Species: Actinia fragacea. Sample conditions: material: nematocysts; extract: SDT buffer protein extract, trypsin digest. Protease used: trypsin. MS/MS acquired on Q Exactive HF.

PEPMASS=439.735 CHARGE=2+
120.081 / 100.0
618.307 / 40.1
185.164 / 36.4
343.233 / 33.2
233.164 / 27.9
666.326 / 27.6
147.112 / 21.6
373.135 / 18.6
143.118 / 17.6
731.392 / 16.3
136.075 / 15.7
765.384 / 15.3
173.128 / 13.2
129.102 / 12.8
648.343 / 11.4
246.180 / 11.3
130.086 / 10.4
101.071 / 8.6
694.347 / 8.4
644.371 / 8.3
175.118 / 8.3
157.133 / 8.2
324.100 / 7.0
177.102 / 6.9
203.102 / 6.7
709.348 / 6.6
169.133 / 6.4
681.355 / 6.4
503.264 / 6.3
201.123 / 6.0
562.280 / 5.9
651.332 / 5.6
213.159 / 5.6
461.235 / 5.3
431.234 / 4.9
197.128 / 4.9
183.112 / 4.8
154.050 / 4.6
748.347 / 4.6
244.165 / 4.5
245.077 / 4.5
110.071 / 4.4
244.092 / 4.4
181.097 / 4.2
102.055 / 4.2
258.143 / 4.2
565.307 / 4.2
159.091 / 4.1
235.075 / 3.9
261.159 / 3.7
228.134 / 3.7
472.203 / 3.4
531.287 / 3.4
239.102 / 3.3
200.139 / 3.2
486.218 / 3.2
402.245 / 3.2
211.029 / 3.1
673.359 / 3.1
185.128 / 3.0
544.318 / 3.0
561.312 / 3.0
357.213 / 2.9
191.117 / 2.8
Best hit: LFDEQVK, 45%; LNEEFVK, 15%
More than one sequence is compatible with the scan.
Fragment annotation (best match): 147.112 [y1] | 246.180 [y2] | 618.307 [y5] | 261.159 [b2] | 129.102 [y1-18] | 130.086 [y1-17] | 357.213 [y3-17] | 748.347 [y6-17] | 233.164 [a2] | 373.135 [int(DEQ)] | 472.203 [int(DEQV)] | 101.071 [imm(Q)] | 102.055 [imm(E)] | 120.081 [imm(F)]